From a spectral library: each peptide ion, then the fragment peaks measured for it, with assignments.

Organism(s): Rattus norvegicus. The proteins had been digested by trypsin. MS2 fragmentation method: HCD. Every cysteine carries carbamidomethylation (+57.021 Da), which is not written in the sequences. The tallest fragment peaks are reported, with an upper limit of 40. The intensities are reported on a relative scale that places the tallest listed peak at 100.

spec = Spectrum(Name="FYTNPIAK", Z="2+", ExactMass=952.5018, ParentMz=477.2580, ions=[(110.071,15),(120.081,89,"F immonium"),(129.102,15,"y1-H2O"),(130.065,18),(130.086,8,"y1-NH3"),(136.076,58,"Y immonium"),(147.113,12,"y1"),(159.092,10),(171.149,10),(173.128,4),(175.119,12),(185.165,13),(199.181,18),(201.124,12,"y2-NH3"),(213.159,14),(215.139,5),(218.150,9,"y2"),(227.175,8),(272.161,8),(274.120,8),(276.134,22),(283.144,53,"a2"),(311.139,8,"b2"),(385.722,5),(428.287,19,"y4"),(445.223,100),(466.732,9),(529.795,8),(538.273,30),(545.298,9),(560.275,14),(580.318,17),(643.377,52,"y6"),(660.336,17),(674.258,8),(723.342,8),(727.306,11),(743.439,14),(775.307,10),(806.440,21,"y7")])
Confidence: 99%

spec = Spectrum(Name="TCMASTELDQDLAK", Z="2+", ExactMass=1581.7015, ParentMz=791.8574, ions=[(104.054,12,"M immonium"),(119.082,31),(121.076,28),(136.077,6),(147.113,8,"y1"),(203.082,24),(218.151,5,"y2"),(221.093,10),(227.049,11),(234.092,19,"a2"),(260.104,8),(262.086,100,"b2"),(264.085,6,"internal CM-CO"),(278.114,9),(292.080,5,"internal CM"),(302.117,20),(316.171,8),(331.236,5,"y3"),(362.203,10),(363.119,6),(393.126,42,"b3"),(419.157,6),(444.769,6),(445.120,29),(446.118,4),(446.261,13,"y4"),(464.163,24,"b4"),(475.291,6),(533.187,3,"b5-H2O"),(574.321,10,"y5"),(686.351,6),(689.345,18,"y6"),(783.361,8),(802.435,19,"y7"),(931.471,22,"y8"),(1032.521,28,"y9"),(1119.554,64,"y10"),(1125.564,5),(1190.593,52,"y11"),(1321.632,53,"y12")])
Confidence: 99%